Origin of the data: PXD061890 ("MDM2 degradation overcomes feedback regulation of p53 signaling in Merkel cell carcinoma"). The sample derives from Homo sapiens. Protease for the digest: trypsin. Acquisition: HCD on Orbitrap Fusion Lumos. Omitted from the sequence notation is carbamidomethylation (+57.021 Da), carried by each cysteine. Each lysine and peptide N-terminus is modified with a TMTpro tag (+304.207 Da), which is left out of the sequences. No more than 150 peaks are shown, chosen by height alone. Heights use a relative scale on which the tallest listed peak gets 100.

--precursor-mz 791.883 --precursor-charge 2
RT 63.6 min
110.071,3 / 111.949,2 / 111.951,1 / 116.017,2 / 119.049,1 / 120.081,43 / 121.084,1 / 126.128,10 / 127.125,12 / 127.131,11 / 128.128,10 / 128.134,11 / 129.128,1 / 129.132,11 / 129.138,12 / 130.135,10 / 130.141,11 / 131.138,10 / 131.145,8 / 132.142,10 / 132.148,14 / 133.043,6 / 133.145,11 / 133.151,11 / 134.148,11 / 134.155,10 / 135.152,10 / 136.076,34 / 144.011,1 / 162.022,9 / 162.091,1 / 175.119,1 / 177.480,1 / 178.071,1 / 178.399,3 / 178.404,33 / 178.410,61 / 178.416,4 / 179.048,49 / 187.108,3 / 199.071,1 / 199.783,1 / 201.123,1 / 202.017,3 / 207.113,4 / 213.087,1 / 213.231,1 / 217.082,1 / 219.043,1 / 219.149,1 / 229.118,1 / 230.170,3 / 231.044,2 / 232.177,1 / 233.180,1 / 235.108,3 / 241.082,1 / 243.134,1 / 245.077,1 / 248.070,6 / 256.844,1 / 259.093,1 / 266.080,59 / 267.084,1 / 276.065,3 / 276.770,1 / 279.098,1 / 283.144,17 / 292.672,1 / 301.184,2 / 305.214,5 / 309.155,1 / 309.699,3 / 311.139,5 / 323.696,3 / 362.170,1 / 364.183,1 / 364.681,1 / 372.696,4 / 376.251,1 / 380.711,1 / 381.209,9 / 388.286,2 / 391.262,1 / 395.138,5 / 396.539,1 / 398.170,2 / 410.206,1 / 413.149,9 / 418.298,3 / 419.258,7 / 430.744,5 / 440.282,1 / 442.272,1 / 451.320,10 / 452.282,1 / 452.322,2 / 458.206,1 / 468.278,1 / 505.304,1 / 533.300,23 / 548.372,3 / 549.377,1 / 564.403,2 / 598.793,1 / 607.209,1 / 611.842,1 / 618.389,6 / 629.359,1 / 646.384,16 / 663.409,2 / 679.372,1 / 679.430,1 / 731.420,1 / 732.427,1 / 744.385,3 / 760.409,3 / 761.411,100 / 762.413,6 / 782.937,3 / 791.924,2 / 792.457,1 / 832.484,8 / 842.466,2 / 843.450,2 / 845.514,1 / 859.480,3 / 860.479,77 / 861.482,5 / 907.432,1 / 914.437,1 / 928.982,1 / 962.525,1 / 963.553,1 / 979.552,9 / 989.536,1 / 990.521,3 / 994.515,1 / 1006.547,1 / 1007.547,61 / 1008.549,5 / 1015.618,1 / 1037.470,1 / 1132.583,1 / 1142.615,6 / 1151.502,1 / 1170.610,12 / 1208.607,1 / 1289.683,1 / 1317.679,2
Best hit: NNIDVFYFSC, 99%
PTMs: only the fixed ones | From protein: AP-2 complex subunit beta (AP2B1, P63010) | Taxon: Homo sapiens | Observed mass: 1581.751 Da
Ions assigned:
- 761.41: b4
- 860.48: b5
- 1007.55: b6
- 266.08: y2
- 179.05: y1
- 120.08: imm(F)
- 136.08: imm(Y)
- 533.30: b2
- 283.14: internal-FY-CO
- 646.38: b3
- 132.15: tag reporter
- 129.14: tag reporter
- 1170.61: b7
- 127.13: tag reporter
- 130.14: tag reporter
- 133.15: tag reporter
- 129.13: tag reporter
- 133.15: tag reporter
- 128.13: tag reporter
- 127.13: tag reporter
- 134.15: tag reporter
- 134.16: tag reporter
- 132.14: tag reporter
- 131.14: tag reporter
- 128.13: tag reporter
- 135.15: tag reporter
- 126.13: tag reporter
- 130.14: tag reporter
- 979.55: a6
- 413.15: y3
- 131.15: tag reporter
- 832.48: a5
- 419.26: b1
- 133.04: imm(C(cam))
- 1142.62: a7
- 618.39: a3
- 762.41: b4 isotope
- 248.07: y2-H2O
- 311.14: internal-FY
- 1008.55: b6 isotope
- 395.14: y3-H2O
- 861.48: b5 isotope
- 305.21: cleaved tag
- 207.11: internal-FS-CO
- 235.11: internal-FS
- 744.39: b4-NH3
- 990.52: b6-NH3
- 843.45: b5-NH3
- 842.47: b5-H2O
- 398.17: internal-YFS
- 1317.68: b8
- 229.12: internal-ID
- 1289.68: a8
- 505.30: a2
- 267.08: y2 isotope
- 989.54: b6-H2O
- 410.21: internal-VFY
- 362.17: internal-DVF
- 121.08: imm(F) isotope
- 201.12: internal-ID-CO
- 629.36: b3-NH3
- 391.26: a1
- 458.21: internal-FYF
- 129.13: tag reporter